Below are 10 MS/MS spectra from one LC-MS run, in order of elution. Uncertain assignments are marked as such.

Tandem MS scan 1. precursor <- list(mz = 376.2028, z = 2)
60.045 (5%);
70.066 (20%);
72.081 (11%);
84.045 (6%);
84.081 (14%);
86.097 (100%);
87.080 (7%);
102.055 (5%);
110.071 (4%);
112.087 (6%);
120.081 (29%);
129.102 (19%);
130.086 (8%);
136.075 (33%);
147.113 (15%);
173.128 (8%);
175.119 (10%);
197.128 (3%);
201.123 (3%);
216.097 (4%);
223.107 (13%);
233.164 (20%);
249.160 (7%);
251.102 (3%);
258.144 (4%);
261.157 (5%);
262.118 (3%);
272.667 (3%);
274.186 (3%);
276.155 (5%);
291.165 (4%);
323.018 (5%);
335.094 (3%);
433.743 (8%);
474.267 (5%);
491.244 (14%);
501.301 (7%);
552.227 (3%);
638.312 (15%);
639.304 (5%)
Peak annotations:
y1 147.113
y3 291.165
y5 501.301
b2 251.102
y1-18 129.102
y1-17 130.086
a2 223.107
int. LGS 258.144
imm(S) 60.045
imm(P) 70.066
imm(K-17) 84.081
imm(L/I) 86.097
imm(Y) 136.075
Sequences that fit:
- YSPLGSK (prob. 0.65)

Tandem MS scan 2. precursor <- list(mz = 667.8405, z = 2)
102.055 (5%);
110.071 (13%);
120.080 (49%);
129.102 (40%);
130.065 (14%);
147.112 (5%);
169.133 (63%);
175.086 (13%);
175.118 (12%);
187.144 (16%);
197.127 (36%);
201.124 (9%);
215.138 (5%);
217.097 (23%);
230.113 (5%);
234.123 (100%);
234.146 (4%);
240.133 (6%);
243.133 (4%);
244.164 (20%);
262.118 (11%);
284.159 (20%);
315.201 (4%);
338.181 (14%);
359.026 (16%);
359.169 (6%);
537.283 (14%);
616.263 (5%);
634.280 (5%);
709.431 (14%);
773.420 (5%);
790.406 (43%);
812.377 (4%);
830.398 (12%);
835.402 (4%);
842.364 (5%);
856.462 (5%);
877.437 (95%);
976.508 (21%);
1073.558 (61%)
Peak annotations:
y1 147.112
y2 244.164
y3 315.201
y7 790.406
y8 877.437
y9 976.508
y10 1073.558
y10^2 537.283
b2 262.118
b3 359.169
y1-18 129.102
a2 234.123
int. PV-28 169.133
int. PV 197.127
int. PVS 284.159
imm(F) 120.080
Sequences that fit:
- NFPVSPNYTAPK (prob. 0.99)
Share of listed intensity explained: 73%; Bonds covered: 7 of 11; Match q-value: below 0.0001; Protein: C-22 sterol desaturase ERG5 (ERG5, P54781); Taxon: Saccharomyces cerevisiae; Stretches of unproven order: N1-F2, P6-T9

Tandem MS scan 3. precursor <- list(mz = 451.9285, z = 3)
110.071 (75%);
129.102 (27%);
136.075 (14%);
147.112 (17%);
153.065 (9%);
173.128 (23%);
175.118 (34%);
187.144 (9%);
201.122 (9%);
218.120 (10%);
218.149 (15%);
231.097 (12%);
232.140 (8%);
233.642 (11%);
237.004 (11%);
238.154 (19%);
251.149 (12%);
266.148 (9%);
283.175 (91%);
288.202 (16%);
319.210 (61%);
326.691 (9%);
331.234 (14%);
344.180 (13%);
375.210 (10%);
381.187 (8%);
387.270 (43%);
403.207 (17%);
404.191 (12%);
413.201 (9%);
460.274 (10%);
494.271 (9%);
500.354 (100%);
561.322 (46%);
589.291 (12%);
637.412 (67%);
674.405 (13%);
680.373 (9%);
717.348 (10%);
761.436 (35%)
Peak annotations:
y1 147.112
y2 218.149
y3 331.234
y4 460.274
y5 561.322
y6 674.405
y7 761.436
b3 381.187
b4 494.271
b6 680.373
y1-18 129.102
y2-17 201.122
int. ITE 344.180
imm(H) 110.071
Sequences that fit:
- HKDLVSITELAK (prob. 0.99)
Share of listed intensity explained: 32%; Bonds covered: 9 of 11; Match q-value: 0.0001; Protein: Kynurenine 3-monooxygenase (BNA4, P38169); Taxon: Saccharomyces cerevisiae; Stretches of unproven order: H1-D3

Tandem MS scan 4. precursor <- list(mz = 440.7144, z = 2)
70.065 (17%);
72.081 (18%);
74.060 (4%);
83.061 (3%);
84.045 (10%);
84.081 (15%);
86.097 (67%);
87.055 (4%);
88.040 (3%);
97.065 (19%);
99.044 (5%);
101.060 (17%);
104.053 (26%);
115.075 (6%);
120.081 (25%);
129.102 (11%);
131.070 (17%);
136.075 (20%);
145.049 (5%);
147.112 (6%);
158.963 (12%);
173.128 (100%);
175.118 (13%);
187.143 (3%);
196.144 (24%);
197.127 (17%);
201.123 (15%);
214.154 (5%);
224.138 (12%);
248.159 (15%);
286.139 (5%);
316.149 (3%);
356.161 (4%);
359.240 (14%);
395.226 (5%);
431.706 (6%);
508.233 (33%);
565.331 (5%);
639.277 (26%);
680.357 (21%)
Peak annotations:
y1 175.118
y3 359.240
y4 508.233
y5 639.277
b2-18 224.138
b3-17 356.161
a2 214.154
prec-18^2 431.706
imm(Q-17) 84.045
imm(L/I) 86.097
imm(M) 104.053
Sequences that fit:
- QLMC[Methylthio]LAR (prob. 0.95)
Share of listed intensity explained: 34%; Bonds covered: 4 of 6; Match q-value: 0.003; Protein: ATP-dependent bile acid permease (YBT1, P32386); Taxon: Saccharomyces cerevisiae; Stretches of unproven order: Q1-L2, L5-A6

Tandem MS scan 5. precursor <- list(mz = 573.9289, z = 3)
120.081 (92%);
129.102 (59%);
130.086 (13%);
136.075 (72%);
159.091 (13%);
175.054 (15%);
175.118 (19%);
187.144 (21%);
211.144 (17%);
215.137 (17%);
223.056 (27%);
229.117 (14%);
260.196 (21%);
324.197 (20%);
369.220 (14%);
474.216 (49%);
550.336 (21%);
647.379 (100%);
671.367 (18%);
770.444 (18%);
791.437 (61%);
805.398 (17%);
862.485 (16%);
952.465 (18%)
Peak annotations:
y1 175.118
y4 550.336
y5 647.379
y5^2 324.197
y7 791.437
y8 862.485
a2 223.056
int. PL 211.144
int. VE 229.117
imm(Y) 136.075
Sequences that fit:
- TC[Methylthio]SYVEEAGSPLVYR (prob. 0.90)
Share of listed intensity explained: 49%; Bonds covered: 5 of 14; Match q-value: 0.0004; Protein: DNA-directed RNA polymerase II subunit RPB9 (RPB9, P27999); Taxon: Saccharomyces cerevisiae; Stretches of unproven order: T1-E7, G9-S10, L12-Y14

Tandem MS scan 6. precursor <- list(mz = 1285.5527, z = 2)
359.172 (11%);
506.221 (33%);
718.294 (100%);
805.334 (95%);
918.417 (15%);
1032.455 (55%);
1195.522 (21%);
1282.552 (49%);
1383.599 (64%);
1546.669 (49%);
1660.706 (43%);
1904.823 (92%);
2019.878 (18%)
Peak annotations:
y4 506.221
y6 718.294
y7 805.334
y8 918.417
y9 1032.455
y10 1195.522
y11 1282.552
y12 1383.599
y13 1546.669
y14 1660.706
y16 1904.823
int. NPF 359.172
Sequences that fit:
- FTDSTNPFNYTSYNLSPDSEDR (prob. 0.99)
Share of listed intensity explained: 97%; Bonds covered: 11 of 21; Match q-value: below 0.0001; Protein: Chitin synthase 3 complex protein CSI2 (CSI2, Q08054); Taxon: Saccharomyces cerevisiae; Stretches of unproven order: F1-N6, P7-F8, P17-D18, S19-R22

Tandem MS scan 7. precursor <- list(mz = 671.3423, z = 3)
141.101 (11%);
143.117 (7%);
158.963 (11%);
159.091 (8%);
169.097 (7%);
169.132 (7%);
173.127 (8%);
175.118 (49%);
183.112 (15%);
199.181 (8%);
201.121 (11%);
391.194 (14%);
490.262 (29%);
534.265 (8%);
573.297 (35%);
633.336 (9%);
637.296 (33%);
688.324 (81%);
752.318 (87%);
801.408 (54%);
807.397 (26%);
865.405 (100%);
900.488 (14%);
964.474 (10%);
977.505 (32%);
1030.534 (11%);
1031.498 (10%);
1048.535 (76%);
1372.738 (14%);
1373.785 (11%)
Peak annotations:
y1 175.118
y3 391.194
y4 490.262
y5 637.296
y6 752.318
y7 865.405
y8 964.474
b4 534.265
b5 633.336
b7 807.397
b9 977.505
b10 1048.535
y5-64 573.297
y6-64 688.324
y7-64 801.408
b10-18 1030.534
int. SL-28 173.127
int. SL-18 183.112
int. SL 201.121
Sequences that fit:
- KYNQVSSLGAVLDM[Oxidation]VTDR (prob. 0.99)
Share of listed intensity explained: 86%; Bonds covered: 11 of 17; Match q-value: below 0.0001; Protein: CDP-diacylglycerol--inositol 3-phosphatidyltransferase (PIS1, P06197); Taxon: Saccharomyces cerevisiae; Stretches of unproven order: K1-Q4, L8-G9, T16-D17

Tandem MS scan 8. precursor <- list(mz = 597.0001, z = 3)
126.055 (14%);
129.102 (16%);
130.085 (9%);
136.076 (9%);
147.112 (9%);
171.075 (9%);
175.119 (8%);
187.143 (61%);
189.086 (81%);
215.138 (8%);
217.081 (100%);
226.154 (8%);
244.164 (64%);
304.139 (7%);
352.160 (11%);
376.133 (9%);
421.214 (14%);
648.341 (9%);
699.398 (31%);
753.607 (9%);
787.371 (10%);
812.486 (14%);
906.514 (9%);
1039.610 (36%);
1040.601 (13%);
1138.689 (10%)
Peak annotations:
y1 147.112
y2 244.164
y6 699.398
y7 812.486
y9 1039.610
y10 1138.689
b2 217.081
y1-18 129.102
y1-17 130.085
y2-18 226.154
a2 189.086
int. PSHVVQ 648.341
Sequences that fit:
- SELPSHVVQLLDNLPK (prob. 0.90)
Share of listed intensity explained: 67%; Bonds covered: 7 of 15; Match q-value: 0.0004; Protein: Citrate synthase, peroxisomal (CIT2, P08679); Taxon: Saccharomyces cerevisiae; Stretches of unproven order: S1-E2, L3-H6, V8-Q9, L11-L14

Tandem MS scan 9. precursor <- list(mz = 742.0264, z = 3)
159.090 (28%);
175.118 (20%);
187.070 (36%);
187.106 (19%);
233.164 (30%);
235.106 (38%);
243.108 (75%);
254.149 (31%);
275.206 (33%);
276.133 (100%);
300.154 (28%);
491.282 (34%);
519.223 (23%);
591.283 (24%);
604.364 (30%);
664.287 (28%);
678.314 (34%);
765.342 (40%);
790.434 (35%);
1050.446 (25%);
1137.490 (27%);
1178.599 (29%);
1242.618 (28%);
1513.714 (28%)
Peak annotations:
y1 175.118
y4 591.283
y5 678.314
y6 765.342
y9 1050.446
y10 1137.490
b4 519.223
a2 235.106
imm(W) 159.090
Sequences that fit:
- DFQQVLLATASGNNSSWTER (prob. 0.90)
Share of listed intensity explained: 31%; Bonds covered: 7 of 19; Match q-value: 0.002; Protein: Exocyst complex component SEC15 (SEC15, P22224); Taxon: Saccharomyces cerevisiae; Stretches of unproven order: D1-Q4, V5-A10, G12-N14, W17-E19

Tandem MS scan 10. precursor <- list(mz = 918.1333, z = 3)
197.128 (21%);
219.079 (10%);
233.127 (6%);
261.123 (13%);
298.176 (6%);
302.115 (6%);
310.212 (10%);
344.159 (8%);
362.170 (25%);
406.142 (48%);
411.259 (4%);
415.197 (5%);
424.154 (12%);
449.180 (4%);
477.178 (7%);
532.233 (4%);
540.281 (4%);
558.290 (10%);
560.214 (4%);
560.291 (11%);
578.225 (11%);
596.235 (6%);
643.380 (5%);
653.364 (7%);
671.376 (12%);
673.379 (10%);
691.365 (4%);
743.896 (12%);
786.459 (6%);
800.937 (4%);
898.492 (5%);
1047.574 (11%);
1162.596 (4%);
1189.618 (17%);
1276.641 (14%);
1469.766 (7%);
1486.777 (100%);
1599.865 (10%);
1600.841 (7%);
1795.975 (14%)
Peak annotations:
y4 560.291
y5 673.379
y6 786.459
y8 1047.574
y9 1162.596
y10 1276.641
y12 1486.777
y12^2 743.896
y13 1599.865
y15 1795.975
y15^2 898.492
b3 424.154
b5 596.235
y12-17 1469.766
b3-18 406.142
b4-18 477.178
b5-18 578.225
int. PV 197.128
int. M[Oxidation]A 219.079
int. PY-28 233.127
int. PY 261.123
int. TPV 298.176
int. PVI 310.212
int. TPY-18 344.159
int. TPY 362.170
int. TPVI 411.259
int. PYTPV 558.290
int. PYTPVI 671.376
Sequences that fit:
- EFM[Oxidation]ATPYTPVIPINDNFIITHFR (prob. 0.99)
Share of listed intensity explained: 85%; Bonds covered: 11 of 22; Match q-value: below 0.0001; Protein: ER membrane protein complex subunit 1 (EMC1, P25574); Taxon: Saccharomyces cerevisiae; Stretches of unproven order: E1-M3, A4-T5, P6-T8, P9-V10, P12-I13, N16-F17, T20-R23

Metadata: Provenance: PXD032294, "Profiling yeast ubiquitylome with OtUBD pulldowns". Sample source (organism): Saccharomyces cerevisiae. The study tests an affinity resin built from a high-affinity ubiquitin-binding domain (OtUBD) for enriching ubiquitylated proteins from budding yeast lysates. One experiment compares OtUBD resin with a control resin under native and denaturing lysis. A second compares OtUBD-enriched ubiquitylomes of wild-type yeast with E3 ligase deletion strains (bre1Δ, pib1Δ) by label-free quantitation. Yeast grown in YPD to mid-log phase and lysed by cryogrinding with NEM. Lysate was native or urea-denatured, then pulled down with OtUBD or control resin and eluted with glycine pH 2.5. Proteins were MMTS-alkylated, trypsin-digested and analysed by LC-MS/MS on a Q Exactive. For digestion, trypsin was used. The instrument was Q Exactive.